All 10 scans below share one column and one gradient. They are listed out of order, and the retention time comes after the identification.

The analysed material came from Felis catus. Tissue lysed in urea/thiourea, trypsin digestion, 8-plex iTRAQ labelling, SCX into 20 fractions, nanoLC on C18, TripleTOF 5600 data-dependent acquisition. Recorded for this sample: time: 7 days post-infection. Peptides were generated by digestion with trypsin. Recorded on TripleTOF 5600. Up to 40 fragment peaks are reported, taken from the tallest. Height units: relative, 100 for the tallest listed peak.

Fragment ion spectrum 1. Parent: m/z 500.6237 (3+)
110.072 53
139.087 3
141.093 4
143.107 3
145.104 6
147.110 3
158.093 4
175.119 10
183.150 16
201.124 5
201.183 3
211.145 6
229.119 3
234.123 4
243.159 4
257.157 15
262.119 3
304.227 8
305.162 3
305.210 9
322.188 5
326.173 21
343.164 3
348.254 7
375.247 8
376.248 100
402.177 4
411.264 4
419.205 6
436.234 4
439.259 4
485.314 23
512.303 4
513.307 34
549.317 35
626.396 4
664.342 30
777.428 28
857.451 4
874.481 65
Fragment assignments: 175.119 y1 +R, 322.188 y2 +F, 436.234 y3 +N, 549.317 y4 +I, 664.342 y5 +D, 777.428 y6 +L, 874.481 y7 +P, 376.248 b1 +(+304.21)-A, 513.307 b2 +H, 257.157 b2²⁺, 626.396 b3 +L, 158.093 y1-NH3, 305.162 y2-NH3, 419.205 y3-NH3, 857.451 y7-NH3, 348.254 a1, 485.314 a2, 183.150 LP-CO internal, 201.124 LD-CO internal, 211.145 LP internal, 229.119 LD internal, 234.123 NF-CO internal, 262.119 NF internal, 326.173 PLD internal, 343.164 DIN internal, 439.259 LPLD internal, 110.072 H immonium
Ranked matches: {"(+304.21)-AHLPLDINFR": "99%"}
Elution time: 30.1 minutes

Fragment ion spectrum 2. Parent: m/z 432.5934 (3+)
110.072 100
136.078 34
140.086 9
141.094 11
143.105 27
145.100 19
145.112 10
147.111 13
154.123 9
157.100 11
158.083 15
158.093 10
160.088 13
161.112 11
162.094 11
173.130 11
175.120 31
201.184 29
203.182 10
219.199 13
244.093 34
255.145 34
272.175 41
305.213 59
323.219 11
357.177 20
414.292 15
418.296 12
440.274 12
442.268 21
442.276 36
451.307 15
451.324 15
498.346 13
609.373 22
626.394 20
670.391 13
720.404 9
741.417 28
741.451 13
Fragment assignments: 175.120 y1 +R, 272.175 y2 +P, 498.346 y4 +II, 626.394 y5 +Q, 741.417 y6 +D, 442.268 b1 +(+304.21)-H, 670.391 b3 +LD, 158.093 y1-NH3, 255.145 y2-NH3, 609.373 y5-NH3, 357.177 LDQ internal, 110.072 H immonium, 305.213 tag ion
Ranked matches: {"(+304.21)-HLDQIIPR": "99%"}
Elution time: 23.8 minutes

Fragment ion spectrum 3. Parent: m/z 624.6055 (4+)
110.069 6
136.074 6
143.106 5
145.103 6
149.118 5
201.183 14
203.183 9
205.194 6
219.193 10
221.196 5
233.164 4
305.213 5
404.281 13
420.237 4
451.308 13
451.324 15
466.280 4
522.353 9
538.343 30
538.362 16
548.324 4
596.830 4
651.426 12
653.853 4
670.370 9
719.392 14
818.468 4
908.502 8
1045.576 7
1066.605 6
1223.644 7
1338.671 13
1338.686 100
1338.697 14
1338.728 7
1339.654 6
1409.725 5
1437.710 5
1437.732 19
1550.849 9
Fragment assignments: 451.324 y1 +K(+304.21), 538.343 y2 +S, 651.426 y3 +L, 420.237 b1 +(+304.21)-D, 818.468 b4 +RLE, 466.280 b5²⁺ +I, 1223.644 b7 +YE, 1338.686 b8 +D, 1437.732 b9 +V, 719.392 b9²⁺, 1550.849 b10 +L, 136.074 Y immonium, 305.213 tag ion
Ranked matches: {"(+304.21)-DRLEIYEDVLFFLSK(+304.21)": "99%"}
Elution time: 45.8 minutes

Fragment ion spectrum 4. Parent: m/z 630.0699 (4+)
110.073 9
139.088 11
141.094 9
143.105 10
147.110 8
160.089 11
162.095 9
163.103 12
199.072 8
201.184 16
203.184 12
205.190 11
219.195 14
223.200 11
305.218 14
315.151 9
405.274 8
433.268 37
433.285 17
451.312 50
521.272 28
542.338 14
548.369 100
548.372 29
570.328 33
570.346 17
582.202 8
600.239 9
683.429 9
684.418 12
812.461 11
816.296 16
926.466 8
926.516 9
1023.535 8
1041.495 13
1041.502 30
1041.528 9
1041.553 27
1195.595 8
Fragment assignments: 451.312 y1 +K(+304.21), 548.372 y2 +P, 433.268 b1 +(+304.21)-Q, 570.328 b2 +H, 812.461 b4 +LE, 926.516 b5 +N, 1041.528 b6 +D, 521.272 b6²⁺, 1195.595 b8 +PG, 1023.535 b6-H2O, 405.274 a1, 542.338 a2, 110.073 H immonium
Ranked matches: {"(+304.21)-QHLENDPGSNEDTDIPK(+304.21)": "99%"}
Elution time: 19.0 minutes

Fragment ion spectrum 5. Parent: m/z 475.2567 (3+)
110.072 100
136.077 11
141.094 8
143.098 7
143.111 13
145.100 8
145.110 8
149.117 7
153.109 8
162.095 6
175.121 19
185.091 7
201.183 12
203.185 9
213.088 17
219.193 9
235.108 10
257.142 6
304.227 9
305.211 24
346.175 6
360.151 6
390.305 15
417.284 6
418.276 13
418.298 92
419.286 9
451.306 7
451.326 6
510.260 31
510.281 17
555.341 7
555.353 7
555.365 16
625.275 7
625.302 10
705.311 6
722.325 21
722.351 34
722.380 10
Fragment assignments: 175.121 y1 +R, 510.260 y4 +FST, 625.302 y5 +D, 722.351 y6 +P, 418.298 b1 +(+304.21)-I, 555.353 b2 +H, 346.175 y3-NH3, 705.311 y6-NH3, 390.305 a1, 185.091 PD-CO internal, 213.088 PD internal, 235.108 FS internal, 110.072 H immonium, 305.211 tag ion
Ranked matches: {"(+304.21)-IHFPDFSTR": "99%"}
Elution time: 29.1 minutes

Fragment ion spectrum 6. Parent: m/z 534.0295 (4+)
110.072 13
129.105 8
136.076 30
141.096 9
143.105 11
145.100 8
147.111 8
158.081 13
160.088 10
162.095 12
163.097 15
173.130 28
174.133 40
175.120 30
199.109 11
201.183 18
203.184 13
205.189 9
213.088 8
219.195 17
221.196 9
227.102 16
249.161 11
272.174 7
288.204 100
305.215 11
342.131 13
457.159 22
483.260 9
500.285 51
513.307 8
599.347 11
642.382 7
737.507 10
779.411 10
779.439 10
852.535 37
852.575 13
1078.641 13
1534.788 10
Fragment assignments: 175.120 y1 +R, 288.204 y2 +I, 500.285 y4 +PD, 599.347 y5 +V, 737.507 b1 +(+304.21)-K(+304.21), 852.535 b2 +D, 1078.641 b4 +PE, 1534.788 b8, 483.260 y4-NH3, 342.131 DPE internal, 457.159 PEDD internal, 305.215 tag ion
Ranked matches: {"(+304.21)-K(+304.21)DPEPEDDVPDIR": "90%"}
Elution time: 22.0 minutes

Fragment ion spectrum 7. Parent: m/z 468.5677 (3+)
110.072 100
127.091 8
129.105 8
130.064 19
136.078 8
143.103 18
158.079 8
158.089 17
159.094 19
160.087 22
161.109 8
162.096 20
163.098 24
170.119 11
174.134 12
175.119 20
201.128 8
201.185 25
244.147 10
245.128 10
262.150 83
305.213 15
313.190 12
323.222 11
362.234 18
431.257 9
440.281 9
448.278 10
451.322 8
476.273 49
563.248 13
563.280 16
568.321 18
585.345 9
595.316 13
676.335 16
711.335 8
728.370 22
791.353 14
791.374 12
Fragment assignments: 175.119 y1 +R, 262.150 y2 +S, 563.248 y4 +WD, 676.335 y5 +L, 791.374 y6 +D, 362.234 b1 +(+304.21)-G, 476.273 b2 +N, 728.370 b4 +HD, 245.128 y2-NH3, 595.316 b3-H2O, 711.335 b4-NH3, 448.278 a2, 585.345 a3, 110.072 H immonium, 159.094 W immonium, 305.213 tag ion
Ranked matches: {"(+304.21)-GNHDLWDSR": "99%"}
Elution time: 19.6 minutes

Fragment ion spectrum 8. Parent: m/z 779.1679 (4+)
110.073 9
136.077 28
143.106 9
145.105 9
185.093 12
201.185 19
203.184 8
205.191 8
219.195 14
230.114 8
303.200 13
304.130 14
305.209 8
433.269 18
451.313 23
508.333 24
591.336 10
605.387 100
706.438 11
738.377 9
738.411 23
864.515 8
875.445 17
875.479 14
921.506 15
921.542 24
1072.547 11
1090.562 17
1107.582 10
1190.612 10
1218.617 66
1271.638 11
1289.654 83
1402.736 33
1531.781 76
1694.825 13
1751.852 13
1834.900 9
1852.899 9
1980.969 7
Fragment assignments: 451.313 y1 +K(+304.21), 508.333 y2 +G, 605.387 y3 +P, 303.200 y3²⁺, 706.438 y4 +T, 864.515 y6 +GT, 921.542 y7 +G, 875.445 y22³⁺, 433.269 b1 +(+304.21)-Q, 591.336 b3 +GT, 738.411 b4 +F, 875.479 b5 +H, 1090.562 b7 +SQ, 1218.617 b8 +Q, 1289.654 b9 +A, 1402.736 b10 +L, 1531.781 b11 +E, 1694.825 b12 +Y, 1751.852 b13 +G, 1852.899 b14 +T, 1980.969 b15 +Q, 1072.547 b7-H2O, 1271.638 b9-H2O, 1834.900 b14-H2O, 1190.612 a8, 230.114 TQ internal, 110.073 H immonium, 136.077 Y immonium
Ranked matches: {"(+304.21)-QGTFHSQQALEYGTQLVGGTTPGK(+304.21)": "99%"}
Elution time: 28.9 minutes

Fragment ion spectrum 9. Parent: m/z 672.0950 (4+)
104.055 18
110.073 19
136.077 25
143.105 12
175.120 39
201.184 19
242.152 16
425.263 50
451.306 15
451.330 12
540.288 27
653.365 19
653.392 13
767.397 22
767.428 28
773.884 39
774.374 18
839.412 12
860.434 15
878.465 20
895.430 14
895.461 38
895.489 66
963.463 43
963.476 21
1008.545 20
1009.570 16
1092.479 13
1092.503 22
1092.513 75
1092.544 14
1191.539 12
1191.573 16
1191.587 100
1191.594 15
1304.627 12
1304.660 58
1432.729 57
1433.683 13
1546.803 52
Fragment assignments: 175.120 y1 +R, 425.263 y3 +LH, 540.288 y4 +D, 653.365 y5 +L, 767.428 y6 +N, 895.461 y7 +Q, 1008.545 y8 +I, 963.463 b5, 1092.513 b6 +E, 1191.573 b7 +V, 1304.660 b8 +L, 1432.729 b9 +Q, 773.884 b10²⁺ +N, 839.412 b11²⁺ +M, 878.465 y7-NH3, 104.055 M immonium, 110.073 H immonium
Ranked matches: {"(+304.21)-EREEDEVLQNMIQNLDLHR": "99%"}
Elution time: 38.3 minutes

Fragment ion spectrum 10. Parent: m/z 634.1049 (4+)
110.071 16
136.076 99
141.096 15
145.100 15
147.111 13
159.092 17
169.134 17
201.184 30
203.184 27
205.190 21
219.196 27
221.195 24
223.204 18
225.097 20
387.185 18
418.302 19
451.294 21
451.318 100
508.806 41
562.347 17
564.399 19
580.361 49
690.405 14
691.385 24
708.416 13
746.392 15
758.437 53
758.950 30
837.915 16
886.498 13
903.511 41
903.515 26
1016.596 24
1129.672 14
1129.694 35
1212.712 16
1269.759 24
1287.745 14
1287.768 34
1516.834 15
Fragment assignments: 451.318 y1 +K(+304.21), 580.361 y2 +E, 708.416 y3 +Q, 903.515 b5, 1016.596 b6 +L, 508.806 b6²⁺, 1129.694 b7 +L, 1287.768 b9 +TG, 758.437 b11²⁺ +LD, 562.347 y2-H2O, 690.405 y3-H2O, 691.385 y3-NH3, 886.498 b5-NH3, 1212.712 b8-H2O, 1269.759 b9-H2O, 387.185 TGLD internal, 136.076 Y immonium
Ranked matches: {"(+304.21)-VRDVELLTGLDFYQEK(+304.21)": "99%"}
Elution time: 38.8 minutes